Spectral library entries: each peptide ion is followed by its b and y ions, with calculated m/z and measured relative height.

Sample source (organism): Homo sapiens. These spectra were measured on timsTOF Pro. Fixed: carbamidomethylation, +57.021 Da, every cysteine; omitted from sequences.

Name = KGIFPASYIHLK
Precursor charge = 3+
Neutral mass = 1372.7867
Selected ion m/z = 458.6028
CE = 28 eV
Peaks
260.197|86.4 "y2"
397.256|35.6 "y3"
446.276|100.0 "b4"
510.340|22.9 "y4"
543.329|28.8 "b5"
614.366|49.1 "b6"
760.435|39.0 "y6"
864.461|10.2 "b8"
//

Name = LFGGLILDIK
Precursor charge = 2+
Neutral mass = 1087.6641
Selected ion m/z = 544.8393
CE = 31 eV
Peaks
260.197|17.9 "y2"
261.160|18.2 "b2"
318.181|14.2 "b3"
375.203|17.9 "b4"
375.224|17.0 "y3"
488.287|23.5 "b5"
488.308|24.4 "y4"
601.371|100.0 "b6"
601.392|31.8 "y5"
714.455|3.4 "b7"
714.476|7.7 "y6"
771.497|32.4 "y7"
828.519|74.1 "y8"
829.482|10.2 "b8"
975.587|46.9 "y9"
//

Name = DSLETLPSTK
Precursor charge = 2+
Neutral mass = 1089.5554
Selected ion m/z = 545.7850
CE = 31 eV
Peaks
248.160|58.2 "y2"
316.150|7.8 "b3"
335.193|24.8 "y3"
432.245|100.0 "y4"
445.193|30.2 "b4"
545.329|32.6 "y5"
646.377|57.4 "y6"
775.420|85.3 "y7"
843.409|42.6 "b8"
888.504|68.2 "y8"
//

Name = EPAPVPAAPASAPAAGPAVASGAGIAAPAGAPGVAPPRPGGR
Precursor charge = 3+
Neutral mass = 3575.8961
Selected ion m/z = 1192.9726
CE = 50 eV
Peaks
453.767|62.9 "y9(2+)"
482.278|38.1 "y10(2+)"
494.261|55.7 "b5"
591.314|38.1 "b6"
662.351|63.9 "b7"
678.878|68.0 "y15(2+)"
733.388|80.4 "b8"
807.458|30.9 "y8"
978.032|62.9 "y23(2+)"
1059.547|56.7 "b12"
1060.601|11.3 "y11"
1140.122|28.9 "y27(2+)"
1259.686|56.7 "y30(2+)"
1259.697|49.5 "y14"
1338.720|42.3 "y32(2+)"
1374.239|82.4 "y33(2+)"
1422.765|61.8 "y34(2+)"
1458.284|41.2 "y35(2+)"
1542.328|100.0 "y37(2+)"
1640.389|76.2 "y39(2+)"
//

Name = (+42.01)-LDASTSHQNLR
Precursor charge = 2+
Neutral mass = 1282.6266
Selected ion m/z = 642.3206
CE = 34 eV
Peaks
271.129|81.2 "b2"
288.203|34.0 "y2"
342.166|100.0 "b3"
402.246|48.1 "y3"
429.198|28.3 "b4"
530.305|52.8 "y4"
667.363|39.6 "y5"
754.395|54.7 "y6"
855.443|84.0 "y7"
882.395|20.8 "b8"
942.475|35.8 "y8"
996.438|18.9 "b9"
1013.512|46.2 "y9"
1128.539|38.7 "y10"
//

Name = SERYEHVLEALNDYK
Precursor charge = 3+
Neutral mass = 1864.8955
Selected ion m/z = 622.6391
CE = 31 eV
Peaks
270.127|25.2 "y4(2+)"
310.176|75.7 "y2"
401.678|78.0 "b6(2+)"
425.203|29.4 "y3"
451.212|52.3 "b7(2+)"
507.754|42.5 "b8(2+)"
532.785|16.4 "y9(2+)"
536.246|17.8 "b4"
539.246|40.6 "y4"
572.275|100.0 "b9(2+)"
601.314|38.8 "y10(2+)"
607.794|82.2 "b10(2+)"
652.330|22.9 "y5"
664.336|34.6 "b11(2+)"
665.289|42.1 "b5"
721.357|21.5 "b12(2+)"
723.367|34.6 "y6"
778.871|29.4 "b13(2+)"
802.348|84.1 "b6"
852.410|53.3 "y7"
901.416|36.9 "b7"
965.494|58.0 "y8"
1014.500|12.6 "b8"
1064.562|5.6 "y9"
//

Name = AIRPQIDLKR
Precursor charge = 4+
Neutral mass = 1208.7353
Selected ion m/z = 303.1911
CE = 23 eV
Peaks
303.214|26.3 "y2"
341.230|44.2 "b3"
416.298|73.7 "y3"
513.314|24.2 "y8(2+)"
531.325|100.0 "y4"
566.341|57.9 "b5"
644.409|44.2 "y5"
772.468|81.1 "y6"
//

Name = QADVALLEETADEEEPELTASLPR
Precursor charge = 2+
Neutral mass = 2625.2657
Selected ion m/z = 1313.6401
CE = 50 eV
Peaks
272.172|100.0 "y2"
472.288|52.1 "y4"
485.235|33.8 "b5"
543.325|29.6 "y5"
598.320|87.3 "b6"
969.489|60.5 "b9"
//

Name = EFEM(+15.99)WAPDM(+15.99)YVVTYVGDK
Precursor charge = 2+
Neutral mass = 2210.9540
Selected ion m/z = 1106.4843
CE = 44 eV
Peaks
277.118|19.3 "b2"
319.161|49.6 "y3"
406.161|21.9 "b3"
418.230|100.0 "y4"
553.196|45.6 "b4"
581.293|37.7 "y5"
682.341|47.4 "y6"
739.276|53.5 "b5"
781.409|54.4 "y7"
810.313|85.5 "b6"
880.477|27.2 "y8"
907.365|20.2 "b7"
1043.541|9.6 "y9"
1190.576|24.1 "y10"
1305.603|9.2 "y11"
1332.491|13.6 "b10"
1402.656|24.6 "y12"
1431.560|11.8 "b11"
1473.693|21.1 "y13"
1659.772|9.2 "y14"
//

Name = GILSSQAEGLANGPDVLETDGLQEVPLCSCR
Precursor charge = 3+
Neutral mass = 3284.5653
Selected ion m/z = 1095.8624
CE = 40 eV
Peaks
284.197|40.8 "b3"
335.150|46.8 "y2"
371.229|10.9 "b4"
396.678|54.7 "y6(2+)"
422.182|28.4 "y3"
446.212|70.7 "y7(2+)"
574.763|48.8 "y9(2+)"
582.212|40.3 "y4"
586.320|37.8 "b6"
631.305|20.9 "y10(2+)"
657.357|31.3 "b7"
695.296|28.9 "y5"
717.329|27.9 "y12(2+)"
786.399|24.4 "b8"
792.349|100.0 "y6"
832.374|26.4 "y14(2+)"
843.421|26.9 "b9"
888.916|25.9 "y15(2+)"
891.418|43.3 "y7"
956.505|33.8 "b10"
995.964|21.4 "y17(2+)"
1020.460|49.2 "y8"
1027.542|7.5 "b11"
1044.490|26.4 "y18(2+)"
1073.001|62.2 "y19(2+)"
1130.023|27.9 "y20(2+)"
1141.585|35.8 "b12"
1148.519|53.2 "y9"
1165.541|22.4 "y21(2+)"
1198.606|39.3 "b13"
1222.083|22.9 "y22(2+)"
1250.594|18.9 "y23(2+)"
1261.603|5.0 "y10"
1315.115|28.4 "y24(2+)"
1318.624|15.4 "y11"
1433.651|5.0 "y12"
1501.695|26.9 "y28(2+)"
1509.754|12.4 "b16"
1622.838|5.5 "b17"
//

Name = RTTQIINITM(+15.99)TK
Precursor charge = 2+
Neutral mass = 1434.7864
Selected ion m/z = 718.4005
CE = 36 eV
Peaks
395.196|22.6 "y3"
487.262|31.4 "b4"
496.244|42.0 "y4"
600.346|100.0 "b5"
609.328|5.3 "y5"
713.430|59.3 "b6"
723.371|32.7 "y6"
827.473|37.6 "b7"
940.557|16.8 "b8"
1041.605|17.3 "b9"
1178.645|11.5 "y10"
1188.641|24.3 "b10"
//